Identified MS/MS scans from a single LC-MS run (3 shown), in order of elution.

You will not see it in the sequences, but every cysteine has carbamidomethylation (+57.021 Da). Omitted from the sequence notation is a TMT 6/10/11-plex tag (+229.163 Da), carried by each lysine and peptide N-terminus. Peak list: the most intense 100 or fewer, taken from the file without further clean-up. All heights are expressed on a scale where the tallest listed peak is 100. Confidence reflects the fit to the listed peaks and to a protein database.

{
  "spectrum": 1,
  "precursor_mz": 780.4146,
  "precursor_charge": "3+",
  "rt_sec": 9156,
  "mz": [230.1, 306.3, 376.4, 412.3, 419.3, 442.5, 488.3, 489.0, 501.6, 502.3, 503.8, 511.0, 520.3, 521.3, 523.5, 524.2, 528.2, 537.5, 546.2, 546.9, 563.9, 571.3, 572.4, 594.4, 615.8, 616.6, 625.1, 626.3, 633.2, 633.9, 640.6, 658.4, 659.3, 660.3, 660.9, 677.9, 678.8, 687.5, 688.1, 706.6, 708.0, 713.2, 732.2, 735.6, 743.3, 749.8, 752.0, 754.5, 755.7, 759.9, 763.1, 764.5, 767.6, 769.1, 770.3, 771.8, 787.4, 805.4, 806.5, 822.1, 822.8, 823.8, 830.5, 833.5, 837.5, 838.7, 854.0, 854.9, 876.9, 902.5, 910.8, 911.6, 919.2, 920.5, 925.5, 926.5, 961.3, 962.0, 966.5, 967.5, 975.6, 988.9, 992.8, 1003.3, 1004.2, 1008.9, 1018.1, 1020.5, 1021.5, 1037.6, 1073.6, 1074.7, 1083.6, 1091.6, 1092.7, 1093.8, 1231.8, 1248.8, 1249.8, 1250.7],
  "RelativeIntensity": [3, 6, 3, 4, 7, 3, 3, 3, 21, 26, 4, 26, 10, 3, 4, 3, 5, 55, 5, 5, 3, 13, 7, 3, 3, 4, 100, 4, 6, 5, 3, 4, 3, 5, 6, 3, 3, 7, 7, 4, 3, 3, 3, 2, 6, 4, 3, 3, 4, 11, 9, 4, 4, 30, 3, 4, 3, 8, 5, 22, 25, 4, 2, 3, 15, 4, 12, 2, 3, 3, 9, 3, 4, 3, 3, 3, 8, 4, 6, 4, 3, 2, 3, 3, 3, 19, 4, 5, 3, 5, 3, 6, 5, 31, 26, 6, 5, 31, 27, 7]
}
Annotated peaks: y3 +LMR 419.3 | y4 +T 520.3 | y7 +GFL 837.5 | y8 +Q[+0.9840] 966.5 | y9 +A 1037.6 | y11 +PN 1248.8 | y11++ 625.1 | b3 +VIE 571.3 | b4 +S 658.4 | b5 +F 805.4 | b7 +NT 1020.5 | b8 +A 1091.6 | b14++ 854.0 | b15++ +L 910.8 | y4-H2O 502.3 | b8-H2O 1073.6 | b7++ or y9-NH3++ 511.0 | y4 isotope 521.3 | b5 isotope 806.5 | y7 isotope 838.7 | y8 isotope 967.5 | b7 isotope 1021.5 | b8 isotope 1092.7 | y11 isotope 1249.8
First choice: VIESFNTAPNAQ[+0.9840]GFLTLMR
Confidence: high, 98%
Next best: none found
Molecular formula: C102[13C]4H168N25[15N]O31S | Precursor mass error: +1.1 ppm | Source protein: Histidine ammonia-lyase (PAPYR_117, A0ABQ8UWS1)

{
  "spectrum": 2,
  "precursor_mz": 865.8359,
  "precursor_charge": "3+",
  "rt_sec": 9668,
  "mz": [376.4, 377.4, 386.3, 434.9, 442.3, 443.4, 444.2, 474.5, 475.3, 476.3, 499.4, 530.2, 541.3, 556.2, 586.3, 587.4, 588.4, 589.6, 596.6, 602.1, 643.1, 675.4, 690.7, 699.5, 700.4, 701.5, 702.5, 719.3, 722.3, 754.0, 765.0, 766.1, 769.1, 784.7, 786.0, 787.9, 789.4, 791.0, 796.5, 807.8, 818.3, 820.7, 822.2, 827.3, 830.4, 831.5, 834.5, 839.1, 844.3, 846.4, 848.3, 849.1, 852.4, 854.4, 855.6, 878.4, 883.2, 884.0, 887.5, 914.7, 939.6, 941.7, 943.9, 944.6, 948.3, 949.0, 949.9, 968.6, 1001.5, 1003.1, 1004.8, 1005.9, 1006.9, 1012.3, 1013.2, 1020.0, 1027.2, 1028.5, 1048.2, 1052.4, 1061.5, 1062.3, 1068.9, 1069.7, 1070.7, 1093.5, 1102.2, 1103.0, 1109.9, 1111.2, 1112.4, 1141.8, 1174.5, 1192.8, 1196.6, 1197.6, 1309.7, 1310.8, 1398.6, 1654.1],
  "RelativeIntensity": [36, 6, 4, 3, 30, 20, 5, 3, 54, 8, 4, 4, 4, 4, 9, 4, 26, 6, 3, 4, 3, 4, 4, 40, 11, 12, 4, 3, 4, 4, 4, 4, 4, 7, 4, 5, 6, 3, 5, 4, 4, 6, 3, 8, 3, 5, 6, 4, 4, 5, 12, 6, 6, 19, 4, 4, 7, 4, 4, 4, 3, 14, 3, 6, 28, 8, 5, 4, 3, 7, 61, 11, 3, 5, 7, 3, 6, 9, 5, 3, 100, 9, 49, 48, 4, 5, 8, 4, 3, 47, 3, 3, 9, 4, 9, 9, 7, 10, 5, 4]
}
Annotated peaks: y1 +K 376.4 | y2 +V 475.3 | y3 +I 588.4 | y4 +L 701.5 | y15++ 949.0 | b2 +GV 386.3 | b3 +L 499.4 | b4 +S 586.3 | b5 +L 699.5 | b6 +P 796.5 | b9 +APQ[+0.9840] 1093.5 | b10 +V 1192.8 | b14++ 827.3 | b16++ +LE 948.3 | b17++ +L 1004.8 | b18++ +I 1061.5 | y1 isotope 377.4 | y2 isotope 476.3 | b4 isotope 587.4 | b5 isotope 700.4
First choice: GVLSLPAPQ[+0.9840]VSDEELELIVK
Confidence: fairly high, 90%
Next best: none found
Molecular formula: C112[13C]8H201N23[15N]2O37 | Precursor mass error: +1.3 ppm | Source protein: Pre-mRNA-splicing factor cef-1 (PAPYR_7033, A0ABQ8UDV5)

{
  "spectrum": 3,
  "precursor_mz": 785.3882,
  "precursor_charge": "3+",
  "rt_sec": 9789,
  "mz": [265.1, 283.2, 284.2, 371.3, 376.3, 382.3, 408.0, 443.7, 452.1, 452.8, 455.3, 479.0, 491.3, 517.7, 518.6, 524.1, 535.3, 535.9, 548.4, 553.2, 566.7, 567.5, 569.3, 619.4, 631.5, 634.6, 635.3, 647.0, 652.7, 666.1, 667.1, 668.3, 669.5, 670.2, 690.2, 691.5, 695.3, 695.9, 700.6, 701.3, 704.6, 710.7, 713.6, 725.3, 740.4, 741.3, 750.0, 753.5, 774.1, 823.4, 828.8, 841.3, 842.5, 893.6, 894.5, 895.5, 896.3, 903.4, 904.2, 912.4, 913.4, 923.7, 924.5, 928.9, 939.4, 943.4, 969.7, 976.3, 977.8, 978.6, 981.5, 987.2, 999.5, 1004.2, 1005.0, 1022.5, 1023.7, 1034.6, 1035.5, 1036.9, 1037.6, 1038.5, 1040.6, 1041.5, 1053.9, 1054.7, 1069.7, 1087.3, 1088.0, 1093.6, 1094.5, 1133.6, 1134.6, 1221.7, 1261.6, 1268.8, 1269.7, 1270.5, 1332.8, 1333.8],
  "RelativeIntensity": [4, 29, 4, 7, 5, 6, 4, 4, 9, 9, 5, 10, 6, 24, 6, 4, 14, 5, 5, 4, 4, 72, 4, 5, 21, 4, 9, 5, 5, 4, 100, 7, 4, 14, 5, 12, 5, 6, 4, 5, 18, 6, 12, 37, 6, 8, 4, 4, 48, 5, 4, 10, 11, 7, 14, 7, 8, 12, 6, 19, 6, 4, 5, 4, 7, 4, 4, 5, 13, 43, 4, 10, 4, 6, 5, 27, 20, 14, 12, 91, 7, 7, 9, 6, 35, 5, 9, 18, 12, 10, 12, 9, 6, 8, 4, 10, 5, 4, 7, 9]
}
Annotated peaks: y2 +TY 283.2 | y3 +V 382.3 | y9 1022.5 | y10 +A 1093.6 | y11 +Q 1221.7 | b5 774.1 | b6 +E 903.4 | b7 +M 1034.6 | b8 +V 1133.6 | b8++ 567.5 | b9 +Q 1261.6 | b9++ 631.5 | b10++ +A 667.1 | b16++ 987.2 | b17++ +V 1036.9 | b18++ +T 1087.3 | y2-H2O 265.1 | b8 isotope 1134.6
First choice: MLDANEMVQAPDELSVVTY
Confidence: fairly high, 90%
Next best: none found
Molecular formula: C99[13C]4H165N22[15N]O35S2 | Precursor mass error: +1.8 ppm | Source protein: Alpha-actinin A (PAPYR_10900, A0ABQ8U4V7)

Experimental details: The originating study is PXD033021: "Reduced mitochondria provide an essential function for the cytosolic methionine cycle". The specimen is from Paratrimastix pyriformis. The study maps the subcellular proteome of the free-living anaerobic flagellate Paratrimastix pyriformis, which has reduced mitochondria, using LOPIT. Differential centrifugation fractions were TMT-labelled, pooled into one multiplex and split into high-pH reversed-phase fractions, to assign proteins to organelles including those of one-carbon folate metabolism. The sample: material: cells; tmt channels: differential centrifugation subcellular fractions (LOPIT). Digestion protease: trypsin. Mass spectrometer Orbitrap Fusion, fragmentation CID. Fragment m/z values are accurate only to about 0.5.